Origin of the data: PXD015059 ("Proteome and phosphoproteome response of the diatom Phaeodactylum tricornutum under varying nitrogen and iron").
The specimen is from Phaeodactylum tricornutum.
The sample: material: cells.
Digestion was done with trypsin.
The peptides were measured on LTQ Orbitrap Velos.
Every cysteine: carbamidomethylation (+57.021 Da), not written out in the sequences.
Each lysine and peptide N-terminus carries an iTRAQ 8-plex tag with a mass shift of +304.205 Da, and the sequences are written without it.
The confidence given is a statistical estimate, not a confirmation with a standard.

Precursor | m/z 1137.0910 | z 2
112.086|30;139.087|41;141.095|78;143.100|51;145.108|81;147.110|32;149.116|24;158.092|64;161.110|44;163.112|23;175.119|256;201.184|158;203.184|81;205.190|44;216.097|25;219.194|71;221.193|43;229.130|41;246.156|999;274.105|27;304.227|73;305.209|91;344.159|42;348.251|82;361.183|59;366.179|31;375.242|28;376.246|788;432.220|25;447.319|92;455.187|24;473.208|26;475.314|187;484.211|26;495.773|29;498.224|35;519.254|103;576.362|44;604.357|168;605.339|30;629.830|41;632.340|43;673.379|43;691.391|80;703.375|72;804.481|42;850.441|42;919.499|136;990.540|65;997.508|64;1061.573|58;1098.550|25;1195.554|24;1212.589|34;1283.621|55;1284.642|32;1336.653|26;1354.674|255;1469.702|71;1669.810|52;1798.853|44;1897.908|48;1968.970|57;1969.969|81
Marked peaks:
y1 +R	175.12
y2 +A	246.16
y3 +D	361.18
y4 +A	432.22
y5 +S	519.25
y6 +I	632.34
y7 +A	703.38
y8 +F	850.44
y9 +F	997.51
y10 +T	1098.55
y11 +N	1212.59
y12 +A	1283.62
y13 +A	1354.67
y14 +D	1469.70
y16 +SL	1669.81
y17 +E	1798.85
y18 +V	1897.91
b1 +A	376.25
b2 +V	475.31
b3 +E	604.36
b4 +S	691.39
b5 +L	804.48
b6 +D	919.50
b7 +A	990.54
b8 +A	1061.57
y1-17	158.09
y2-17	229.13
y3-17	344.16
y11-17	1195.55
y13-18	1336.65
b4-18	673.38
a1	348.25
a2	447.32
a3	576.36
int(NT)	216.10
int(SAD)	274.11
int(FFA)	366.18
imm. R-17	112.09
Peptide call: AVESLDAANTFFAISADAR, probability 99%
Molecular formula: C93[13C]7H157N26[15N]O33; Matched intensity: 76%; Backbone bonds with an ion: 18 of 18; Organism: Phaeodactylum tricornutum